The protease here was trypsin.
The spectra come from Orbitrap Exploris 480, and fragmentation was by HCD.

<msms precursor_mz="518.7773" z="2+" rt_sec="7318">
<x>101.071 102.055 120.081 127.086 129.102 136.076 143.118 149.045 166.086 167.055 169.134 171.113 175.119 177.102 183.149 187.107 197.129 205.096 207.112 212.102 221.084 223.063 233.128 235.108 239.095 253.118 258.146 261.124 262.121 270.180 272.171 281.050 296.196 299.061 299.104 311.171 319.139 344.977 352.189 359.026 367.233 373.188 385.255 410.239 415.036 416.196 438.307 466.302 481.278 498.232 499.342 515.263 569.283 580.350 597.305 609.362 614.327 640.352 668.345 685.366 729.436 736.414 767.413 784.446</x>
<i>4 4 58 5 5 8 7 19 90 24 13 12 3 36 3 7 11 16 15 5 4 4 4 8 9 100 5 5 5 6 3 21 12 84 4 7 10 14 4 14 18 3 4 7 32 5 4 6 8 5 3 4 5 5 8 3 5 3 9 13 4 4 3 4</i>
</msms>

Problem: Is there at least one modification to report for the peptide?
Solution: The answer is no.

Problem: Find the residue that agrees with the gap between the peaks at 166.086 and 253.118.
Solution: The interval measures 87.032 and matches serine (S), residue mass 87.032.

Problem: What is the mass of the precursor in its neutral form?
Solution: Take the m/z, subtract 1.00728, multiply what remains by 2, and you get 1035.540 Da.

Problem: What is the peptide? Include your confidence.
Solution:
1. GFNPVVAVSF 99%

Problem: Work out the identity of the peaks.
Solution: 253.118 y2, 166.086 y1, 120.081 imm(F), 177.102 a2, 367.233 int(PVVA), 205.096 b2, 169.134 int(PV-28), 685.366 b7, 171.113 int(VA), 296.196 int(PVV), 197.129 int(PV), 319.139 b3, 668.345 b7-17, 597.305 b6-17, 235.108 y2-18, 311.171 int(NPV), 187.107 int(VS), 410.239 int(NPVV), 143.118 int(VA-28), 466.302 int(PVVAV), 270.180 int(VVA), 258.146 int(AVS), 614.327 b6, 498.232 b5-17, 212.102 int(NP), 416.196 b4, 352.189 y3, 515.263 b5, 784.446 b8, 767.413 b8-17

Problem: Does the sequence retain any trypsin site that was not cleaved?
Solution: Missed sites: 0.